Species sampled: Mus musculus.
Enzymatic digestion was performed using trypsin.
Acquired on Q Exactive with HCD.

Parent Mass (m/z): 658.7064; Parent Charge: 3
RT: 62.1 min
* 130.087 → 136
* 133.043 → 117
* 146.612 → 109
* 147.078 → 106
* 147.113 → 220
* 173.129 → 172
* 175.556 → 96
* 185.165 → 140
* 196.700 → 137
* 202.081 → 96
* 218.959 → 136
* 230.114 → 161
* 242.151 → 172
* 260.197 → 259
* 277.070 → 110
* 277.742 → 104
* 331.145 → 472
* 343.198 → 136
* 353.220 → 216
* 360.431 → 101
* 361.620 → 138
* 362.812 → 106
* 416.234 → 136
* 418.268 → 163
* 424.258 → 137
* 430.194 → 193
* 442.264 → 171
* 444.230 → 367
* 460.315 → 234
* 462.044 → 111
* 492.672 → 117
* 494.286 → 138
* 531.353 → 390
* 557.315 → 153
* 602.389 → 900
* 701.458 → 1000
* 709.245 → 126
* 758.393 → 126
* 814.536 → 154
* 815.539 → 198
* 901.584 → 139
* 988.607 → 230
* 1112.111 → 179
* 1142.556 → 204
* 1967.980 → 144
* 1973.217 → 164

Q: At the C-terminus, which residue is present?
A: K, lysine.

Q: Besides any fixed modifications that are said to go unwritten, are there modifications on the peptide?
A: Yes, specifically carbamidomethylation on C3.

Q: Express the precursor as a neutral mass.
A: Neutral mass: 1973.097 Da; formula: (m/z − 1.00728) × 3.

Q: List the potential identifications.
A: IGC[Carbamidomethyl]LLSGGLDSSLVAASLLK, 99%

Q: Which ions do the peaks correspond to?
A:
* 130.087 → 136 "y1-NH3"
* 133.043 → 117 "imm(C(cam))"
* 146.612 → 109 "unknown"
* 147.078 → 106 "unknown"
* 147.113 → 220 "y1"
* 173.129 → 172 "unknown"
* 175.556 → 96 "unknown"
* 185.165 → 140 "unknown"
* 196.700 → 137 "unknown"
* 202.081 → 96 "int(SGG)"
* 218.959 → 136 "unknown"
* 230.114 → 161 "int(AAS)"
* 242.151 → 172 "int(VAA)"
* 260.197 → 259 "y2"
* 277.070 → 110 "unknown"
* 277.742 → 104 "unknown"
* 331.145 → 472 "b3"
* 343.198 → 136 "int(AASL)"
* 353.220 → 216 "unknown"
* 360.431 → 101 "unknown"
* 361.620 → 138 "unknown"
* 362.812 → 106 "unknown"
* 416.234 → 136 "a4"
* 418.268 → 163 "unknown"
* 424.258 → 137 "unknown"
* 430.194 → 193 "unknown"
* 442.264 → 171 "unknown"
* 444.230 → 367 "b4"
* 460.315 → 234 "y4"
* 462.044 → 111 "unknown"
* 492.672 → 117 "unknown"
* 494.286 → 138 "unknown"
* 531.353 → 390 "y5"
* 557.315 → 153 "b5"
* 602.389 → 900 "y6"
* 701.458 → 1000 "y7"
* 709.245 → 126 "unknown"
* 758.393 → 126 "b8"
* 814.536 → 154 "y8"
* 815.539 → 198 "unknown"
* 901.584 → 139 "unknown"
* 988.607 → 230 "y10"
* 1112.111 → 179 "unknown"
* 1142.556 → 204 "b12-H2O"
* 1967.980 → 144 "unknown"
* 1973.217 → 164 "unknown"

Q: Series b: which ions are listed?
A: b3, b4, b5 and b8.

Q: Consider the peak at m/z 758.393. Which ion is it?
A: That's b8 at m/z 758.393, in other words the first 8 residues (IGCLLSGG), charge 1+.

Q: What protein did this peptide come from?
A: Asparagine synthetase [glutamine-hydrolyzing] (Asns, Q61024), residues 253 to 272.

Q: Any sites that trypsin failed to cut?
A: Missed sites: 0.